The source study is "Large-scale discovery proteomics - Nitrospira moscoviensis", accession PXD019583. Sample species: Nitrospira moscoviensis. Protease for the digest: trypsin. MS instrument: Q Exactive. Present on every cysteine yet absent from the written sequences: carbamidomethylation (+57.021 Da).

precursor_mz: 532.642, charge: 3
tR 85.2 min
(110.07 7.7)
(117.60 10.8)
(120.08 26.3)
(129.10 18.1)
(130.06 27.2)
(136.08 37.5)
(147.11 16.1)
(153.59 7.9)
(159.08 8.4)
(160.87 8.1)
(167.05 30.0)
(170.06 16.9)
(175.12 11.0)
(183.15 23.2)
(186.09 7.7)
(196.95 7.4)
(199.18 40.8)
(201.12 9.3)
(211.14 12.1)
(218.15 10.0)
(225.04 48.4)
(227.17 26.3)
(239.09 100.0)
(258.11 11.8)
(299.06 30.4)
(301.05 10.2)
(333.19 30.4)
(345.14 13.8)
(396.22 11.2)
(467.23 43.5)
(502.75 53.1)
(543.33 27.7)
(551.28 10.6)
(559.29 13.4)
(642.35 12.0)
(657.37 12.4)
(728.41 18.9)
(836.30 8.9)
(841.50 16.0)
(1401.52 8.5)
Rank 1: LLASEQILANPIWK
Assignment confidence: high, 99%
Mods: none
Elemental formula: C75H122N18O20
Cleavages seen: 8 of 13
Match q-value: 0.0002
Taxon: Nitrospira moscoviensis
Annotation: 129.10: y1-H2O | 147.11: y1 | 199.18: a2 | 227.17: b2 | 333.19: y2 | 345.14: internal-SEQ | 396.22: internal-LANP | 543.33: y4 | 642.35: b6 | 657.37: y5 | 728.41: y6 | 841.50: y7